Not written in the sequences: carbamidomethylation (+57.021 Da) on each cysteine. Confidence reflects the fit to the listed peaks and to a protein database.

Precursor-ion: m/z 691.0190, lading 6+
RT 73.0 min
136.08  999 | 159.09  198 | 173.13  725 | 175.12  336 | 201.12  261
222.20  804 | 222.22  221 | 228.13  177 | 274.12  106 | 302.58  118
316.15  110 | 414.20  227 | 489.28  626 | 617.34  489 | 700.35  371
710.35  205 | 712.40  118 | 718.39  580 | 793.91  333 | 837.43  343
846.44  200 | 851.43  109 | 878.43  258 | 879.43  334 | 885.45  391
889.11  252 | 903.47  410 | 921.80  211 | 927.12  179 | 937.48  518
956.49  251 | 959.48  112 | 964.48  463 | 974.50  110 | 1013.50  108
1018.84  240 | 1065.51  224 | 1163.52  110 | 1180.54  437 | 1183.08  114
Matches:
1) LNDAILAEDKHKPMYEELANRPNVEYIAGGATQNSIR: highly likely
Mods: none | Calculated mass: 4140.0698 Da | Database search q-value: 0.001 | Source protein: Adenosine kinase (KK1_013312, A0A151TIV7) | Observed mass: 4140.070 Da | Stretches of unproven order: L1-N2, D3-A4, I5-E25, G30-A31, N34-I36
Fragment ions: imm(Y) (136.08), int SI-CO (173.13), y1 (175.12), int SI (201.12), b2 (228.13), b4 (414.20), y4 (489.28), y5 (617.34), y6 (718.39), y8 (846.44), y9-H2O (885.45), y9 (903.47), y10-H2O (956.49), b25 3+ (964.48), y10 (974.50), b26 3+ (1018.84)

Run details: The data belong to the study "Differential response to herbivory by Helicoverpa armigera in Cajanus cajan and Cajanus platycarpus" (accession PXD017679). Material from Cajanus cajan was analysed. Conditions of this sample: material: leaf. Digestion was done with trypsin. Analysis was carried out on Q Exactive HF.